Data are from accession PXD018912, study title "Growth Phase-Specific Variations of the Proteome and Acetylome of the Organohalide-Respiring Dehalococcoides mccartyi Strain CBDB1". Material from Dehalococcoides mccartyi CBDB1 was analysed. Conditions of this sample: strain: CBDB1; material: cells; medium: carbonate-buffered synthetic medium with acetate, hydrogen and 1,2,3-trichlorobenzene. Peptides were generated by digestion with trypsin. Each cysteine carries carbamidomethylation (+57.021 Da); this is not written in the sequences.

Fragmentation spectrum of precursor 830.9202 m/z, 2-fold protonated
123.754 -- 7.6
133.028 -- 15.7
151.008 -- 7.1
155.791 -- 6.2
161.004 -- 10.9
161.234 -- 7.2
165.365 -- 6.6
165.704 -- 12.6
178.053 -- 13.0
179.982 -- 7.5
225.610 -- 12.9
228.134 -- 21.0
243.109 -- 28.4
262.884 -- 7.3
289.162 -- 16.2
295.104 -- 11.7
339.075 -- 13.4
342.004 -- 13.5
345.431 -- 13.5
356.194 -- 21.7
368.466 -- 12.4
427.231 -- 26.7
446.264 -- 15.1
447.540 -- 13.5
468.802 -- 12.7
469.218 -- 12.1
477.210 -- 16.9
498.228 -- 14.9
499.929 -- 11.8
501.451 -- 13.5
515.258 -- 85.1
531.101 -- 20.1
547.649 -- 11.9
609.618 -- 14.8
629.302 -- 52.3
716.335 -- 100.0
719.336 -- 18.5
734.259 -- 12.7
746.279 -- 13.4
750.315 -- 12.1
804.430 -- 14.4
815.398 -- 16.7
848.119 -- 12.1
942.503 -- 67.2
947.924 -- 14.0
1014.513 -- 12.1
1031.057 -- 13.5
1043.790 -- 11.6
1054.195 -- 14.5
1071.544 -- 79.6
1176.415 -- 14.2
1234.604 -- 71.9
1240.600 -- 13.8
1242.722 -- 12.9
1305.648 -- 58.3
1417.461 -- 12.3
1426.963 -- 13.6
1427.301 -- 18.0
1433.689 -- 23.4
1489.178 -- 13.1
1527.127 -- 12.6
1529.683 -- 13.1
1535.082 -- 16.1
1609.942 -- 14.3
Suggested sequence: INQAYEILSNPENR
Chance of being right: 99%
Next best: -
PTMs: none | Share of listed intensity explained: 53% | Bond coverage: 9 of 13 | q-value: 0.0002 | Protein match: Chaperone protein DnaJ (dnaJ, A0A916KN25) | Residues: 51-64 | Protein's organism: Dehalococcoides mccartyi
Labelled peaks: 228.13: b2, 243.11: internal NQ, 289.16: y2, 356.19: b3, 427.23: b4, 477.21: internal NQAY, 498.23: y4-NH3, 515.26: y4, 629.30: y5, 716.34: y6, 719.34: b6, 815.40: b7-NH3, 942.50: y8, 1071.54: y9, 1234.60: y10, 1305.65: y11